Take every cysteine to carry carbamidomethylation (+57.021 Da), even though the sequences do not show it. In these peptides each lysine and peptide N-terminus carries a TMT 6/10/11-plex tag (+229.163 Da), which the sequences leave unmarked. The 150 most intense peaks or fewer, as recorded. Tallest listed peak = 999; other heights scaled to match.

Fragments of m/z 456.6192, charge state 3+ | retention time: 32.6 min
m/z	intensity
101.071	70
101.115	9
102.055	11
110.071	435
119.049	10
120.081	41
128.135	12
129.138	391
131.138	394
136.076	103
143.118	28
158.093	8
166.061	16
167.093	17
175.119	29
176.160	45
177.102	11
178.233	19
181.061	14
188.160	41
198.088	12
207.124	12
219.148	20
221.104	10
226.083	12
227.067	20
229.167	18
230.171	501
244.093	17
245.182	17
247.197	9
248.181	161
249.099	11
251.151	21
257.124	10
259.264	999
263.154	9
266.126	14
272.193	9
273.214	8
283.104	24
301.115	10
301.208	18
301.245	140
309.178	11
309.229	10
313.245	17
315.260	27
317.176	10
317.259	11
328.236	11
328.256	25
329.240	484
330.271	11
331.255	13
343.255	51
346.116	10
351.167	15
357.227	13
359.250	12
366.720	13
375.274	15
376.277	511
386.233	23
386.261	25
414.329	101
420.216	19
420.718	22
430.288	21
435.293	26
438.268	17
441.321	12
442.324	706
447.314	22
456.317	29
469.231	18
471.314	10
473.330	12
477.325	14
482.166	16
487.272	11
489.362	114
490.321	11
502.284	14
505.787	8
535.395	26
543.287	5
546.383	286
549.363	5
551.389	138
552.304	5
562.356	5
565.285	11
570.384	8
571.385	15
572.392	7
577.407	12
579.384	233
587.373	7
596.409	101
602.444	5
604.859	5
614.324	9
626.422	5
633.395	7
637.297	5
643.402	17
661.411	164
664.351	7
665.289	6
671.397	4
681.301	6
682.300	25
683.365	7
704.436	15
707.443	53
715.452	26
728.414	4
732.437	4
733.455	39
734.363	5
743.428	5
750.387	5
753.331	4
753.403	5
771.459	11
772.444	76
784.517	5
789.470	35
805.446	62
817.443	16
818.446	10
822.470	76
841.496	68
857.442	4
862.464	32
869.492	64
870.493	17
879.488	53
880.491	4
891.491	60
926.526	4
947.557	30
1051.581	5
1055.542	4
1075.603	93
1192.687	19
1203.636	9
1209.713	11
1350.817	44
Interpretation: VIHQDGIK
Match confidence: secure
Calculated mass: 1366.8338 Da | Precursor error: +1.4 ppm | Share of listed intensity explained: 62% | Species: Bacillus subtilis | Residues whose order the peaks leave open: none
Assignments:
- 101.071: Imm-Q
- 110.071: Imm-H
- 128.135: reporter ion
- 129.138: reporter ion
- 131.138: reporter ion
- 230.171: intact tag
- 244.093: internal-QD
- 245.182: y2++
- 251.151: internal-IH
- 266.126: internal-HQ
- 301.115: internal-QDG
- 301.245: a1
- 329.240: b1
- 359.250: y1-NH3
- 376.277: y1
- 386.233: y5-H2O++
- 414.329: a2
- 442.324: b2
- 489.362: y2
- 546.383: y3
- 551.389: a3
- 579.384: b3
- 643.402: y4-H2O
- 661.411: y4
- 707.443: b4
- 771.459: y5-H2O
- 772.444: y5-NH3
- 789.470: y5
- 805.446: b5-NH3
- 822.470: b5
- 862.464: b6-NH3
- 879.488: b6
- 880.491: b6 iso1
- 926.526: y6

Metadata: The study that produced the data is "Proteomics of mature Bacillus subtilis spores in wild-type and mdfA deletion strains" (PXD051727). This one is from Bacillus subtilis PY79. Experimental condition: strain: PY79; material: mature spores; extract: high pH reversed-phase peptide fraction; fraction: 4. The digestion used trypsin. For these measurements the instrument was Orbitrap Fusion.